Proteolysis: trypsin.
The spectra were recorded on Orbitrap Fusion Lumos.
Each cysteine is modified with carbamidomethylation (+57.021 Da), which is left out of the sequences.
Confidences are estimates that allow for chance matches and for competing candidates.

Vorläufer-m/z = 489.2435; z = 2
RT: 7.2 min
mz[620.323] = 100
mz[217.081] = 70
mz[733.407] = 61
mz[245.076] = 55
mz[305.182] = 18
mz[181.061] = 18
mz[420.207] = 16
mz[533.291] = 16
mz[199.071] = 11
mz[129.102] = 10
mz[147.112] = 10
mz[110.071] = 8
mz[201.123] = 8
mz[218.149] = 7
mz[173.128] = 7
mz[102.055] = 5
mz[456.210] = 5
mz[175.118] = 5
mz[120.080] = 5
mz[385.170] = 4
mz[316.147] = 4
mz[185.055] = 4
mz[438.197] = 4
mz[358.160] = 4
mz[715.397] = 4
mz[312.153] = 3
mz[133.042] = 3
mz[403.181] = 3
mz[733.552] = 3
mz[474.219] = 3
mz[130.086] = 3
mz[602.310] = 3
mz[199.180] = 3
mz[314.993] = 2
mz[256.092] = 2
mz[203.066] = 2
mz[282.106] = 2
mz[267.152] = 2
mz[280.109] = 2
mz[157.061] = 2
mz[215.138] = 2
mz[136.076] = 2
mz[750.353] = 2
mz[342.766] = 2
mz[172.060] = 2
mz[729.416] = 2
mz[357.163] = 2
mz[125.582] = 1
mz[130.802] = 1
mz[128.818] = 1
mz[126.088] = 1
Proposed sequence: DEISLDSAK - 0.99
Modified residues: none
Share of listed intensity explained: 78%
Cleavages seen: 7 of 8
Observed mass: 976.472 Da
Residues whose order the peaks leave open: D1-E2
Peak labels: 620.32 y6, 217.08 a2, 733.41 y7, 245.08 b2, 305.18 y3, 420.21 y4, 533.29 y5, 129.10 y1-H2O, 147.11 y1, 201.12 y2-NH3, 218.15 y2, 102.06 imm. E, 316.15 int(SLD), 185.06 int(DS-H2O), 358.16 b3, 715.40 y7-H2O, 403.18 y4-NH3, 130.09 y1-NH3, 602.31 y6-H2O, 203.07 int(DS), 267.15 y5++